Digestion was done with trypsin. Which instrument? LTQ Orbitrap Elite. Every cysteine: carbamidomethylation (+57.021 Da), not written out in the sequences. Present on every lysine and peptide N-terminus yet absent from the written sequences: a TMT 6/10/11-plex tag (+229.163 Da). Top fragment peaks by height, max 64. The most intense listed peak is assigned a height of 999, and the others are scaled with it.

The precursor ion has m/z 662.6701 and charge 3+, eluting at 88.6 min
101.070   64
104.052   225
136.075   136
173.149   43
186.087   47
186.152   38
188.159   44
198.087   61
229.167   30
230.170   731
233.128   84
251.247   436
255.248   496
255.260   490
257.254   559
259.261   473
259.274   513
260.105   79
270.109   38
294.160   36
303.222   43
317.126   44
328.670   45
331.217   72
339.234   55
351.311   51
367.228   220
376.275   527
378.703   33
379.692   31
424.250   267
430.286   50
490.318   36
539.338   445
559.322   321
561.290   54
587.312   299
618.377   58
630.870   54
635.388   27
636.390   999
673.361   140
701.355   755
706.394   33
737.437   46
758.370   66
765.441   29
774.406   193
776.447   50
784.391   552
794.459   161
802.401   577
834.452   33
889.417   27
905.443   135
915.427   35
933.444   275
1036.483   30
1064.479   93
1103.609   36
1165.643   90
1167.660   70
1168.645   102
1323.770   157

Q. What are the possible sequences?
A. HGYNTMMQGTPYK
Estimated confidence: 0.99

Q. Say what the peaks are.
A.
| m/z | ion |
|---|---|
| 101.070 | imm Q |
| 104.052 | imm M |
| 136.075 | imm Y |
| 186.087 | int QG |
| 230.170 | cleaved tag |
| 260.105 | int MQ |
| 294.160 | b3++ |
| 317.126 | int MQG |
| 339.234 | a1+ |
| 367.228 | b1+ |
| 376.275 | y1+ |
| 424.250 | b2+ |
| 539.338 | y2+ |
| 559.322 | a3+ |
| 587.312 | b3+ |
| 618.377 | y3-H2O+ |
| 636.390 | y3+ |
| 673.361 | a4+ |
| 701.355 | b4+ |
| 737.437 | y4+ |
| 774.406 | a5+ |
| 776.447 | y5-H2O+ |
| 784.391 | b5-H2O+ |
| 794.459 | y5+ |
| 802.401 | b5+ |
| 905.443 | a6+ |
| 915.427 | b6-H2O+ |
| 933.444 | b6+ |
| 1036.483 | a7+ |
| 1064.479 | b7+ |

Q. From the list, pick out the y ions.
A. y1, y2, y3, y4 and y5.

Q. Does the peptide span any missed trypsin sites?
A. No, none.

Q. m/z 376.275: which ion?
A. m/z 376.275, ion y1+, the last residue (K), charge 1+.

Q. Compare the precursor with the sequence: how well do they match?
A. We calculate m/z 662.6708, so the error is -1.0 ppm.